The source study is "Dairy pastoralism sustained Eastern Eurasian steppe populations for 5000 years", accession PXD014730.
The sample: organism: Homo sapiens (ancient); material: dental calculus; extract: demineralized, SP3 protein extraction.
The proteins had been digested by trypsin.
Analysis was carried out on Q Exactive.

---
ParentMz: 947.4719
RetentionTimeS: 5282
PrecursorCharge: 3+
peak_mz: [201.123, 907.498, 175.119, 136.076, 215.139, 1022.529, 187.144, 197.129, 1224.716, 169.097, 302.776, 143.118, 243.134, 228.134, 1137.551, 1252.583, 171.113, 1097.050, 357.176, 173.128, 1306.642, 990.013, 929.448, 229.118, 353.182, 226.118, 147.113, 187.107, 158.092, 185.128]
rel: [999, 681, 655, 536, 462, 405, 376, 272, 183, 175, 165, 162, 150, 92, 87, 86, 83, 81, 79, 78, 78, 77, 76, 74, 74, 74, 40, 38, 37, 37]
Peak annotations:
y1 +R	175.119
y8	907.498
y9 +D	1022.529
y10 +D	1137.551
y11 +D	1252.583
y18 2+	990.013
y20 2+ +DV	1097.050
y25 2+	1306.642
b2 +DL	229.118
y1-NH3	158.092
a2	201.123
internal-LG-CO	143.118
internal-VS-H2O	169.097
internal-LG	171.113
internal-VS	187.107
internal-TI-CO	187.144
internal-TI-H2O	197.129
internal-TI	215.139
internal-QV	228.134
internal-LE	243.134
Peptide: DLGGGTFDVSLLEVGKDDDGFSTIQVR
Est. probability: 90%
Lower-ranked matches: none found
Modified residues: none
Precursor neutral mass: 2839.394 Da
Termini: one end was not made by the enzyme
Order not fixed by the main ion series: D1-L2, G3-F7, D8-V9, S10-K16, G20-V26